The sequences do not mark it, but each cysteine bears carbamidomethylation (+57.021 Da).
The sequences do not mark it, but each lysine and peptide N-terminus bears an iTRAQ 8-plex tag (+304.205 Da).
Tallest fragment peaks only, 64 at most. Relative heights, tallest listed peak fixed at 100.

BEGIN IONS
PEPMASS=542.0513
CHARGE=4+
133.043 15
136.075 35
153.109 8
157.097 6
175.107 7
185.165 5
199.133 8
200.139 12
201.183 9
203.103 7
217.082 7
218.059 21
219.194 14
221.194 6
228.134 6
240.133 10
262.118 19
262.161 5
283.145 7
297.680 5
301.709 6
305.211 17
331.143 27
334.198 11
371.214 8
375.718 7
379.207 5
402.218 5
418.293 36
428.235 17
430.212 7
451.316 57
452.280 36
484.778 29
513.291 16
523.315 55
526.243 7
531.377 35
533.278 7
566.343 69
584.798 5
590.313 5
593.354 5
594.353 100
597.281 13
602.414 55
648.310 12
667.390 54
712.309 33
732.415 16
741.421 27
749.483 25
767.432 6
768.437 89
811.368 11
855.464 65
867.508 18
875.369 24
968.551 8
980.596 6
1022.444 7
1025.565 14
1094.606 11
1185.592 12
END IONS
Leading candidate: FAAFNIGCLVTTDK
Est. probability: 0.99
Modified residues: only the fixed ones
Molecular formula: C84[13C]14H157N23[15N]2O27S
Calculated monoisotopic mass: 2164.1812 Da
Cleavages seen: 13 of 13
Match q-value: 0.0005
Protein match: Uncharacterized protein (PTTT1_LOCUS24177, A0A8J9TMJ5)
Neutral mass: 2164.176 Da
Order taken from the database: none
Peak labels: y1 (451.316), y2 (566.343), y3 (667.390), y3 2+ (334.198), y4 (768.437), y5 (867.508), y6 (980.596), b1 (452.280), b2 (523.315), b3 (594.353), b4 (741.421), b5 (855.464), b6 (968.551), b7 (1025.565), b8 (1185.592), y4-H2O 2+ (375.718), y8-H2O 2+ (590.313), int(TT-CO) (175.107), int(NI-CO) (200.139), int(TT) (203.103), int(TD) (217.082), int(GC) (218.059), int(NI) (228.134), int(FN) (262.118), int(IGC) (331.143), int(GCLV) (430.212), imm C(cam) (133.043), whole tag (305.211)

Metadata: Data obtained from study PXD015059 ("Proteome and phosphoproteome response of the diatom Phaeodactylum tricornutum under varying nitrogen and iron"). Taxonomy: Phaeodactylum tricornutum. Conditions of this sample: material: cells. The protein sample was treated with trypsin for digestion. Source instrument: LTQ Orbitrap Velos.